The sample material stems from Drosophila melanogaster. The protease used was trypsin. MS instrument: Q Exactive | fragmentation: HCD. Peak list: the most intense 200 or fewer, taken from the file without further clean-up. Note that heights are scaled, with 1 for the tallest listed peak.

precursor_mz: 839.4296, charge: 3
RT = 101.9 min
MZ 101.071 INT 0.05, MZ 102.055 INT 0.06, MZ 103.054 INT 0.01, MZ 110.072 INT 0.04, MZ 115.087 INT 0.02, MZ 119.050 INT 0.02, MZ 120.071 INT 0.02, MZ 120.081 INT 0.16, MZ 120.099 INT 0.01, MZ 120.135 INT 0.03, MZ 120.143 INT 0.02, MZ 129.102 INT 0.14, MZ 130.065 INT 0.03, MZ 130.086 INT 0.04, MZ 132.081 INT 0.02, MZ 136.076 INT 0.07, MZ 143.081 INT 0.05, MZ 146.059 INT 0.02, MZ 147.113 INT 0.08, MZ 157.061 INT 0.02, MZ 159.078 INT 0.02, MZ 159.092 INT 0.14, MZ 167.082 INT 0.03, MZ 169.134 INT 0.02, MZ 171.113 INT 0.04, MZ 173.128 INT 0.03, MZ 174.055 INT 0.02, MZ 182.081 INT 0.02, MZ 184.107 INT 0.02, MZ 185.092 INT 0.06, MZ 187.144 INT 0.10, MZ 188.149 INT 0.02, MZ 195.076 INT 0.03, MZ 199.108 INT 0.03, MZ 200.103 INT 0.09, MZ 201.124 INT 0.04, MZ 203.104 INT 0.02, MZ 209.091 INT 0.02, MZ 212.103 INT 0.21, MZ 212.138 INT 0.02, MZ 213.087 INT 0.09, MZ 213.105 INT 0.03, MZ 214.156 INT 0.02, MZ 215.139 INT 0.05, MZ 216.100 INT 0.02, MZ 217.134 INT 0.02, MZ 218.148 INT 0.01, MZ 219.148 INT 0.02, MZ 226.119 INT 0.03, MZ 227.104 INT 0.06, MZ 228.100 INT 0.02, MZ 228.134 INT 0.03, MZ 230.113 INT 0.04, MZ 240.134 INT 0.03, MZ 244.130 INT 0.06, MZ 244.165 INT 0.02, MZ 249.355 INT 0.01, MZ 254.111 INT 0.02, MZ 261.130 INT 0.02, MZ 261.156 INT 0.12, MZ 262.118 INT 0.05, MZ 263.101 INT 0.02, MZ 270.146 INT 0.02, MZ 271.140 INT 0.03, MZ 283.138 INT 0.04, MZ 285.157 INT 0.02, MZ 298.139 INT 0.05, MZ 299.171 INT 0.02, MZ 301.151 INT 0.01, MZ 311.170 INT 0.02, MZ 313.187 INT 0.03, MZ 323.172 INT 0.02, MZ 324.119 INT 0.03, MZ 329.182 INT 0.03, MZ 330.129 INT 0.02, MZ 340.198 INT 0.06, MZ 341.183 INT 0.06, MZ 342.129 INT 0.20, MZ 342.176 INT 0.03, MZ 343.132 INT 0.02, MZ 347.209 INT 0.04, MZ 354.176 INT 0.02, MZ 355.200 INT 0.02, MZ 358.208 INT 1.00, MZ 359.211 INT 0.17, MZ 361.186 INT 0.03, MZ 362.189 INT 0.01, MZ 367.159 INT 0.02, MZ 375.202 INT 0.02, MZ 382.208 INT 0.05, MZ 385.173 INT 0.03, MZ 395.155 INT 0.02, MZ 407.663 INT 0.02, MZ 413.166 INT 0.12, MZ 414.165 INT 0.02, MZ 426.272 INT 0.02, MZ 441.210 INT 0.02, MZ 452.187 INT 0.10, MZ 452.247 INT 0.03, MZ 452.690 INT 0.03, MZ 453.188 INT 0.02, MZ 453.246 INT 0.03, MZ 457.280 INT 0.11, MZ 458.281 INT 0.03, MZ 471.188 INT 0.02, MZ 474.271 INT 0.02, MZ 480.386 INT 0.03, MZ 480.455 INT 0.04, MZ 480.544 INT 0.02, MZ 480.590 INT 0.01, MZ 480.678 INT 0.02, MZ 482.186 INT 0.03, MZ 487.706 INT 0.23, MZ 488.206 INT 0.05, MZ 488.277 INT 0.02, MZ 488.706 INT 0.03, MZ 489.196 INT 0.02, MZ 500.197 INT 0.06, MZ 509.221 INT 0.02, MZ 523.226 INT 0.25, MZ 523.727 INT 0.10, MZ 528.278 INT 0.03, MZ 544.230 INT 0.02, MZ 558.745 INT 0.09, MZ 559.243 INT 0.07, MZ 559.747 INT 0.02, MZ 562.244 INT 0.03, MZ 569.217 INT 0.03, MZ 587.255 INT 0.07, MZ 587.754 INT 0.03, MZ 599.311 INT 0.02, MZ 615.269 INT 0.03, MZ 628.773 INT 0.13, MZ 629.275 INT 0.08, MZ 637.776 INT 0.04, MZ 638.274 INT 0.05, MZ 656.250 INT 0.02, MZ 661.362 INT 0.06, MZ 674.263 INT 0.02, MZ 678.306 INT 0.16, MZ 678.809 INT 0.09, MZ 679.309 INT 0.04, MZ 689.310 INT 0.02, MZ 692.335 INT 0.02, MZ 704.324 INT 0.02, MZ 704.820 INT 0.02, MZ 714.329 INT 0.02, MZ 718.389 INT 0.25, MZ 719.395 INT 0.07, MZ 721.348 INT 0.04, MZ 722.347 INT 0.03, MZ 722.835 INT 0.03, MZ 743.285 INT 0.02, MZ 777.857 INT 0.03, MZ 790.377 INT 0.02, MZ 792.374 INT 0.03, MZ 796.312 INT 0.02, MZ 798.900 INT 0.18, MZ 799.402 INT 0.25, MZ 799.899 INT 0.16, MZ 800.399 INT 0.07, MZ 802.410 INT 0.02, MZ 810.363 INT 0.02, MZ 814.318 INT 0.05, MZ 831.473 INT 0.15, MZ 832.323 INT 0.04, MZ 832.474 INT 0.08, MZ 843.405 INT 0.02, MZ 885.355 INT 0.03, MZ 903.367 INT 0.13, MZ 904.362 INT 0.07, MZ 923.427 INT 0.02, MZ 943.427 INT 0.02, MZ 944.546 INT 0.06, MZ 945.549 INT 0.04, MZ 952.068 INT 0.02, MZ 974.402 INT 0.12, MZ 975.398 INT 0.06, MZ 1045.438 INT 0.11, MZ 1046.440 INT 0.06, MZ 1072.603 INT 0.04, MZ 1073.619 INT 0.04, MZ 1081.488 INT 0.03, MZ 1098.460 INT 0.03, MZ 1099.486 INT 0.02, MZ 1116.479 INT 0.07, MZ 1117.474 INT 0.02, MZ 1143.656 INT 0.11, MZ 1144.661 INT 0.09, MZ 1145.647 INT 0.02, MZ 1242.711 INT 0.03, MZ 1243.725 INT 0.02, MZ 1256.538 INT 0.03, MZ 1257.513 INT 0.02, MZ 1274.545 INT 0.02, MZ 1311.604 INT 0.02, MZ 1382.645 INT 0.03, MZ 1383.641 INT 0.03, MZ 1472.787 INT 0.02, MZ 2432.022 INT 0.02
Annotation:
m/z 101.071: Imm-Q
m/z 102.055: Imm-E
m/z 115.087: AA-CO internal
m/z 120.081: Imm-F
m/z 129.102: y1-H2O
m/z 130.086: y1-NH3
m/z 143.081: AA internal
m/z 147.113: y1
m/z 159.078: AS internal
m/z 171.113: VA internal
m/z 173.128: TV-CO internal
m/z 184.107: PN-CO internal
m/z 185.092: a2
m/z 195.076: b2-H2O
m/z 199.108: PE-CO internal
m/z 200.103: AQ internal
m/z 201.124: TV internal
m/z 209.091: PE-H2O internal
m/z 212.103: PN internal
m/z 213.087: b2
m/z 213.105: PN internal isotope
m/z 227.104: PE internal
m/z 228.134: LGG internal
m/z 230.113: SAA internal
m/z 244.130: y2-NH3
m/z 261.156: y2
m/z 262.118: GGF internal
m/z 271.140: AAAG internal
m/z 285.157: AAAA internal
m/z 298.139: PEA internal
m/z 299.171: VAQ internal
m/z 301.151: SAAA internal
m/z 311.170: VPN internal
m/z 313.187: AQI internal
m/z 324.119: b3-H2O
m/z 329.182: AGTV internal
m/z 340.198: y3-H2O
m/z 341.183: y3-NH3
m/z 342.129: b3
m/z 343.132: b3 isotope
m/z 358.208: y3
m/z 359.211: y3 isotope
m/z 361.186: GGFV internal
m/z 362.189: GGFV internal isotope
m/z 375.202: LGGF internal
m/z 385.173: a4
m/z 395.155: b4-H2O
m/z 413.166: b4
m/z 426.272: AQIL internal
m/z 457.280: y4
m/z 458.281: y4 isotope
m/z 482.186: b5-H2O
m/z 500.197: b5
m/z 569.217: b6-H2O
m/z 656.250: b7-H2O
m/z 661.362: y6
m/z 674.263: b7
m/z 718.389: y7
m/z 719.395: y7 isotope
m/z 743.285: b8-H2O
m/z 814.318: b9-H2O
m/z 831.473: y8
m/z 832.323: b9
m/z 832.474: y8 isotope
m/z 885.355: b10-H2O
m/z 903.367: b10
m/z 904.362: b10 isotope
m/z 944.546: y9
m/z 945.549: y9 isotope
m/z 974.402: b11
m/z 975.398: b11 isotope
m/z 1045.438: b12
m/z 1046.440: b12 isotope
m/z 1072.603: y10
m/z 1098.460: b13-H2O
m/z 1116.479: b13
m/z 1117.474: b13 isotope
m/z 1143.656: y11
m/z 1144.661: y11 isotope
m/z 1242.711: y12
m/z 1243.725: y12 isotope
m/z 1256.538: b15-H2O
m/z 1274.545: b15
What it could be:
* DPEASSSSAAAAAGTVAQILGGFVPNK (prob. 98%)
Molecular formula: C108H174N30O39
Share of listed intensity explained: 55%
Bond coverage: 21 of 26
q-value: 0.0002
Protein: ATP-dependent RNA helicase DHX15 homolog (Dhx15, Q7K3M5)
Precursor neutral mass: 2515.267 Da
Stretches of unproven order: D1-P2, S8-A9, G14-T15, G22-F23